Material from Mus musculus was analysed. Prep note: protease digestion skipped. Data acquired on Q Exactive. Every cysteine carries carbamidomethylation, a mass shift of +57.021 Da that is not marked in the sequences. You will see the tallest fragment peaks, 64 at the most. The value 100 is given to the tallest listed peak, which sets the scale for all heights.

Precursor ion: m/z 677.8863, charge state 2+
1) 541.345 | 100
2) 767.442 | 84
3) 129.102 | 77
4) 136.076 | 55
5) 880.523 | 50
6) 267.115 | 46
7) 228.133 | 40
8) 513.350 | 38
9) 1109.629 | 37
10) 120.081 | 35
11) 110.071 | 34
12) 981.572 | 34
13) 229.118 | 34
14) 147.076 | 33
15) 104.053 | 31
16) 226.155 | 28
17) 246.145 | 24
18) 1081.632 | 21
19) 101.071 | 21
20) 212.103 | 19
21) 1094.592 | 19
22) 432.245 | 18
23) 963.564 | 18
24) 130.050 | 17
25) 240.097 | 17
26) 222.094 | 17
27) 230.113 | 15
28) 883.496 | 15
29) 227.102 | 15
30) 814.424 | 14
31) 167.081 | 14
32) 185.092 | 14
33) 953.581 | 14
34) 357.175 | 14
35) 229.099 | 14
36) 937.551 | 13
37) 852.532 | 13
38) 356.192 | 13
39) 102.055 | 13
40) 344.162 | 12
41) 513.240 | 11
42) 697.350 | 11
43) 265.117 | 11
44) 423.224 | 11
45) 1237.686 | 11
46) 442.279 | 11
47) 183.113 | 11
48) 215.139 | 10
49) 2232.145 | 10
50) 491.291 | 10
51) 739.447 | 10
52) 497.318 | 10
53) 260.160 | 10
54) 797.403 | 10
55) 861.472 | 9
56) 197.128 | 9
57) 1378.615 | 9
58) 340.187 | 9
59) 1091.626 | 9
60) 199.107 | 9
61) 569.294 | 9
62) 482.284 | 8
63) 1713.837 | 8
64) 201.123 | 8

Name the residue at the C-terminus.
Residue: valine (V).

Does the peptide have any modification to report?
None.

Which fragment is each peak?
101.071: Q immonium | 102.055: E immonium | 228.133: y2-H2O | 229.118: y2-NH3 | 246.145: y2 | 340.187: int. PEL | 356.192: y3-H2O | 357.175: y3-NH3 | 442.279: b4 | 482.284: b9-H2O++ | 491.291: b9++ | 513.350: a5 | 541.345: b5 | 569.294: int. PELTQ | 697.350: int. PELTQQ | 739.447: a7 | 767.442: b7 | 797.403: y7-NH3 | 814.424: y7 | 852.532: a8 | 880.523: b8 | 953.581: a9 | 963.564: b9-H2O | 981.572: b9 | 1081.632: a10 | 1091.626: b10-H2O | 1109.629: b10 | 1237.686: b11

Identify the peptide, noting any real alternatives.
RALTVPELTQQV
Estimated confidence: 0.99

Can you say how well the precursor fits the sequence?
Calc. m/z 677.8881, error -2.6 ppm.

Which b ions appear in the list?
b4, b5, b7, b8, b9, b10 and b11.

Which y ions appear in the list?
y2 and y7.

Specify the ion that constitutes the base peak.
At m/z 541.345: b5, corresponding to the first 5 residues (RALTV), charge 1+.